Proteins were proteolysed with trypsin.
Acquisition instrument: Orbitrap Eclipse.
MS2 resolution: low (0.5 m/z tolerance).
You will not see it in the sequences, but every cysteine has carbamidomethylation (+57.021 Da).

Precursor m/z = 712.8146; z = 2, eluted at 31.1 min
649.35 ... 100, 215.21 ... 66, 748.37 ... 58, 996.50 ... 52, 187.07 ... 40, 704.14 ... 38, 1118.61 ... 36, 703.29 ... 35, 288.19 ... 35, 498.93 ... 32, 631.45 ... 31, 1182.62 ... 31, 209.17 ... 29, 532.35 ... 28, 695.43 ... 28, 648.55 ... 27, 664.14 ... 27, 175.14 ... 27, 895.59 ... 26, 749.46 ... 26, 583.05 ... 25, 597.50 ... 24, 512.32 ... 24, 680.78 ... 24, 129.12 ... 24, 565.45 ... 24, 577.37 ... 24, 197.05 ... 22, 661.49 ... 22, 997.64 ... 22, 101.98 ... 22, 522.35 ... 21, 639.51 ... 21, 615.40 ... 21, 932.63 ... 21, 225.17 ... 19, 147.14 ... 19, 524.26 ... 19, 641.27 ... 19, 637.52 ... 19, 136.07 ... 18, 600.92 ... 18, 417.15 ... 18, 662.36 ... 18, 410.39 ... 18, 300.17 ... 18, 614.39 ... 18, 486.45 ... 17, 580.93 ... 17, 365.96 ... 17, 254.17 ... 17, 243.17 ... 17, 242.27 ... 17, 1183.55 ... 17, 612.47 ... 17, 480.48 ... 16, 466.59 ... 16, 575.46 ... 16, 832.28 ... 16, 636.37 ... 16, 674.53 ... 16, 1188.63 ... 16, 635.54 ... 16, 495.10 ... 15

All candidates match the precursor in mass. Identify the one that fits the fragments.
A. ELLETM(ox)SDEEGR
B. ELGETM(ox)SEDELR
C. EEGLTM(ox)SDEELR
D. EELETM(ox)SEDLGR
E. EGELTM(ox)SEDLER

Pick B, ELGETM(ox)SEDELR. b and y ions matched to peaks: 4 for A, 13 for B, 9 for C, 3 for D and 10 for E.

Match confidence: almost certain, 99%
Fragment ions:
mz,ion
175.14,y1
288.19,y2
532.35,y4
661.49,y5
748.37,y6
996.50,y8
498.93,y8^2
1182.62,y10
648.55,y11^2
243.17,b2
300.17,b3
225.17,b2-H2O
512.32,b5-H2O
215.21,a2
704.14,parent-H2O^2
749.46,y6 13C
997.64,y8 13C
1183.55,y10 13C